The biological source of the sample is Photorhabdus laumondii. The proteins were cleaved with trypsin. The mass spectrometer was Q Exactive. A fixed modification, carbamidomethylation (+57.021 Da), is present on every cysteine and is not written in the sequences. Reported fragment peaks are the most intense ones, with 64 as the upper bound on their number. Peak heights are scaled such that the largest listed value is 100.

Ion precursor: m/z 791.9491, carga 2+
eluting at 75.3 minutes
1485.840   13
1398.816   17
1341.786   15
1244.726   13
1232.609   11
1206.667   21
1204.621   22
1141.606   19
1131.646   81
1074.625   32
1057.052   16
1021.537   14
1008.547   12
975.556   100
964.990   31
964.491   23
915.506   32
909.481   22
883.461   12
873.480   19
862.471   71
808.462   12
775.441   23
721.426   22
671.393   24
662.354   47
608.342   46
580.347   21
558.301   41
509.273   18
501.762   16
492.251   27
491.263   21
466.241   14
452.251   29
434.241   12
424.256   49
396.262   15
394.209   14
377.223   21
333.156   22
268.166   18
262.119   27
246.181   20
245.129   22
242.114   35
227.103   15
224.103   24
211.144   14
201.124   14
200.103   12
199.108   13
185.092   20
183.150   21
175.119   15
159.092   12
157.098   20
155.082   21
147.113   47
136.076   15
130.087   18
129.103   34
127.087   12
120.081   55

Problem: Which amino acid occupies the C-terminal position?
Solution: Lysine, written K.

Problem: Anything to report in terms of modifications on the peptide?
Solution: No, none to report.

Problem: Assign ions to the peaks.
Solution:
ion	m/z
y1	147.113
y2	246.181
y3	377.223
y4	492.251
y6	662.354
y7	775.441
y8	862.471
y9	975.556
y10	1074.625
y11	1131.646
y12	1244.726
y13	1341.786
y13(2+)	671.393
y14	1398.816
y15	1485.840
b2	185.092
b3	242.114
b5	452.251
b6	509.273
b7	608.342
b8	721.426
b9	808.462
b13	1206.667
y1-H2O	129.103
y1-NH3	130.087
b3-H2O	224.103
b5-H2O	434.241
b6-H2O	491.263
a2	157.098
a5	424.256
a7	580.347
int. GP-CO	127.087
int. GP	155.082
int. PL-CO	183.150
int. LS	201.124
int. PL	211.144
int. GPL	268.166

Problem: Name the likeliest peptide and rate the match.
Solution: PSGPLGVLSIGIDMVK
Confidence in the match: 99%